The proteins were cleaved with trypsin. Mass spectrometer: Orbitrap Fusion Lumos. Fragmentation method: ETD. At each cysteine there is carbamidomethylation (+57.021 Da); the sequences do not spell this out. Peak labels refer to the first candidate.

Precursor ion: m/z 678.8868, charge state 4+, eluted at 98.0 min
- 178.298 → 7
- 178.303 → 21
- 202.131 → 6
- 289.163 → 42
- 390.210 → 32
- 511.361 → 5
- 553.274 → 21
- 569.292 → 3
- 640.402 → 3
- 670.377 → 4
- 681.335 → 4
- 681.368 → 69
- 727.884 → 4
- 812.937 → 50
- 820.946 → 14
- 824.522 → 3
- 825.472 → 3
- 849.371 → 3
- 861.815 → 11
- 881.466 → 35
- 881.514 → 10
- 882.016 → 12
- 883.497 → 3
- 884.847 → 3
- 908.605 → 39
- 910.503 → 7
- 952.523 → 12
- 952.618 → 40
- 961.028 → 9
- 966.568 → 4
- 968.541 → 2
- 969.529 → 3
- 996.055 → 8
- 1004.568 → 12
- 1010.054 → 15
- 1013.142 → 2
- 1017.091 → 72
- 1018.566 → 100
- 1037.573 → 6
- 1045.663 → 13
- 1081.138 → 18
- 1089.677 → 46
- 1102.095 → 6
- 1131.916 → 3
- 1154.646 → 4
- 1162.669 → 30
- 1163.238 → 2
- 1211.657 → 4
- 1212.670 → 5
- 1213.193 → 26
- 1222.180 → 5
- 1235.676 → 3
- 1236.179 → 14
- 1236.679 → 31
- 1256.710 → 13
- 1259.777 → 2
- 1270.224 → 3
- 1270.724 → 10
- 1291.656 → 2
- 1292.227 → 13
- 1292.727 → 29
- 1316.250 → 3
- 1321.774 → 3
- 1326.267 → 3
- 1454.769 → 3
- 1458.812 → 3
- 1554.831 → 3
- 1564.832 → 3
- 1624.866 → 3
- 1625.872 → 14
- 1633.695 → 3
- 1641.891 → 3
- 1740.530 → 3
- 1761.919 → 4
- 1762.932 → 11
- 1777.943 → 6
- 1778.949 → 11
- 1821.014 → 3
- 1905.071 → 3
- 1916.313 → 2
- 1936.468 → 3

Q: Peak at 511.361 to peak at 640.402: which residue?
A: The residue matching the gap of 129.041 is glutamate (E), residue mass 129.043.

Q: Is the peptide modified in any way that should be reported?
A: None to report.

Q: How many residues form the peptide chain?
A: Peptide length = 26 residues.

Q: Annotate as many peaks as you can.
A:
z2: 202.131
z3: 289.163
z4: 390.210
c5: 511.361
z5: 553.274
y5: 569.292
c6: 640.402
z6: 681.368
z14++: 727.884
z16++: 812.937
c8: 824.522
c25+++: 861.815
z17++: 881.466
c17++: 881.514
c17++ iso1: 882.016
z9: 952.523
c9: 952.618
c19++: 966.568
y9: 968.541
c20++: 1017.091
z20++: 1037.573
c21++: 1081.138
c10: 1089.677
z21++: 1102.095
c22++: 1162.669
c23++: 1213.193
z24++: 1235.676
c24++: 1256.710
c12: 1259.777
c25++: 1292.227
c25++ iso1: 1292.727
z14: 1454.769
z15+H: 1554.831
z16: 1624.866
z16+H: 1625.872
z17: 1761.919
z17+H: 1762.932
y17: 1777.943
y17 iso1: 1778.949

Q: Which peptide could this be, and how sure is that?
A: LLLPGELAKHAVSEGTKAVTKYTSAK (almost certain)

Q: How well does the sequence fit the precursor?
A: Error in ppm: -1.5 (calculated m/z 678.8878).

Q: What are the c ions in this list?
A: c5, c6, c8, c9, c10, c12, c17, c19, c20, c21, c22, c23, c24 and c25.

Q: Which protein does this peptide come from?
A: Histone H2B type 1-J (H2BC11, P06899), residues 101 to 126; the same sequence is also encoded elsewhere (other genes: 2).

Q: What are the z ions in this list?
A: z2, z3, z4, z5, z6, z9, z14, z16, z17, z20, z21 and z24.